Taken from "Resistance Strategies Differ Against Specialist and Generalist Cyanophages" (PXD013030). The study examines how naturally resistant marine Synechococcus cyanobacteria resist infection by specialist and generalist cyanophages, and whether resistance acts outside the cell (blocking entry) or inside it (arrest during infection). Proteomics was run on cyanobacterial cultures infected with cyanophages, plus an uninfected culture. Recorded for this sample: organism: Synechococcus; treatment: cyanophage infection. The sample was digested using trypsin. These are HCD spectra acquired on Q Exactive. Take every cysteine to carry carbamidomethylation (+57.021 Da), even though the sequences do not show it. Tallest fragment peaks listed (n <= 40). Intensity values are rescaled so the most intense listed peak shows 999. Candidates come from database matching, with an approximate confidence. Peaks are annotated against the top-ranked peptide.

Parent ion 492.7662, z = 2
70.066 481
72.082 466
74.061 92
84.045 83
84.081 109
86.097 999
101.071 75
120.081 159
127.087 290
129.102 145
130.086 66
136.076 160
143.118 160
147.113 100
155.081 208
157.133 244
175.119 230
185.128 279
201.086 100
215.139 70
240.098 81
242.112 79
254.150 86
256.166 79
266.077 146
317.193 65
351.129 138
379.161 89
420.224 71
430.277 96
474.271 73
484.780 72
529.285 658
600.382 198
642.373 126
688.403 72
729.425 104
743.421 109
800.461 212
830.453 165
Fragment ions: 70.066 = imm P, 74.061 = imm T, 86.097 = imm L/I, 127.087 = a(2), 155.081 = b(2), 175.119 = y(1), 215.139 = TL internal, 242.112 = b(3), 529.285 = y(4), 642.373 = y(5), 743.421 = y(6), 830.453 = y(7)
Ranking:
#1 GPSTLPAWR - 0.99
Modified residues: none | Chemical formula: C45H69N13O12 | Explained intensity: 48% | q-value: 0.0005 | Neutral mass: 983.518 Da